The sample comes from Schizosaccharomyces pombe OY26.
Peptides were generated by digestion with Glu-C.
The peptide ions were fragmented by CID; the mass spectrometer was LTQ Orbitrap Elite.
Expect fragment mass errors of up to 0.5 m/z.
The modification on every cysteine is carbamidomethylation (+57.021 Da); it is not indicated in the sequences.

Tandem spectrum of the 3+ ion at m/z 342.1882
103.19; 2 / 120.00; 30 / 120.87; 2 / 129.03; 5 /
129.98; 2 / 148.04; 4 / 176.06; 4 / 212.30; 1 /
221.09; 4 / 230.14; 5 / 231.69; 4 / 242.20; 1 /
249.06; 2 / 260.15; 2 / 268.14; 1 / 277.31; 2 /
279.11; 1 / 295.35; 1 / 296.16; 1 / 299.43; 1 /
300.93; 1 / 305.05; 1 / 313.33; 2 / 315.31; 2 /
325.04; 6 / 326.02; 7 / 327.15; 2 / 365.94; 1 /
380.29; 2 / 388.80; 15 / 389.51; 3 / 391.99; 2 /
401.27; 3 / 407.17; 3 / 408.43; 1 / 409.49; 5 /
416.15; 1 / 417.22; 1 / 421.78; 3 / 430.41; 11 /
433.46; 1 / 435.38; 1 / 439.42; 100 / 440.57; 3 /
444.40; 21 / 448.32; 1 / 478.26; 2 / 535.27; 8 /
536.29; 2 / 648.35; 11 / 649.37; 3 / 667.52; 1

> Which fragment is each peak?
y1 +E 148.04; y3 +KM 407.17; y4 +A 478.26; y5 +G 535.27; y6 +L 648.35; y7++ +K 388.80; b2 +FT 249.06; a2 221.09; b8-H2O++ or y8-H2O++ 430.41; y8++ or b8++ 439.42; Imm-F 120.00; y5 iso1 536.29; y6 iso1 649.37

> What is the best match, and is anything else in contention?
#1 FTKLGAKME [secure, 99%]

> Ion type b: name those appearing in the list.
b2.

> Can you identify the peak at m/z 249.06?
m/z: 249.06 | Ion: b2 | Description: the first 2 residues (FT), charge 1+